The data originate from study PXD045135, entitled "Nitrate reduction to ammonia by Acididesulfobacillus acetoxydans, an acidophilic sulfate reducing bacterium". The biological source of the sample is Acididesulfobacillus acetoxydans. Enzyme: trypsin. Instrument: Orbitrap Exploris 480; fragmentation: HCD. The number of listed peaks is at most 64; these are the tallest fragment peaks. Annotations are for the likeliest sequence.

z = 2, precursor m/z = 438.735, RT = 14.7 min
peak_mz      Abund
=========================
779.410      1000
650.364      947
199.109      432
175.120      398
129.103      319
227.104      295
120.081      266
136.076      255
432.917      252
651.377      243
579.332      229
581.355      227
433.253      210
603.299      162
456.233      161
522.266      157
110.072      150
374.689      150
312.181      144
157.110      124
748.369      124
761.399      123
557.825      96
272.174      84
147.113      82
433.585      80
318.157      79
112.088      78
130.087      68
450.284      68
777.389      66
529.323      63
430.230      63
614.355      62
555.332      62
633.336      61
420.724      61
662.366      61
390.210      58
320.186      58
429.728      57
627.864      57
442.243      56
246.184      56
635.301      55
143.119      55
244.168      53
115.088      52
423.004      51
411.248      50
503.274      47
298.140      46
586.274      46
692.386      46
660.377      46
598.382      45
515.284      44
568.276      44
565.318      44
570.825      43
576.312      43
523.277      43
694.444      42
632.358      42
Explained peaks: y1 +K (147.113), y3 +RF (450.284), y4 +E (579.332), y5 +A (650.364), y6 +E (779.410), y6^2 (390.210), b2 +PE (227.104), b3 +A (298.140), y1-18 (129.103), y1-17 (130.087), y3-17 (433.253), y5-18 (632.358), y5-17 (633.336), y6-18 (761.399), a2 (199.109), precursor-18^2 (429.728), imm R-17 (112.088), imm F (120.081), precursor-18^2+i (430.230)
Best hit: PEAERFK 0.98
Theoretical neutral mass: 875.4501 Da | Matched intensity: 51% | Bond coverage: 5 of 6 | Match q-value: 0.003 | From protein: Oligopeptidase F (DEACI_1797, A0A8S0WN92) | Residues: 42-48 | Termini: one end was not made by the enzyme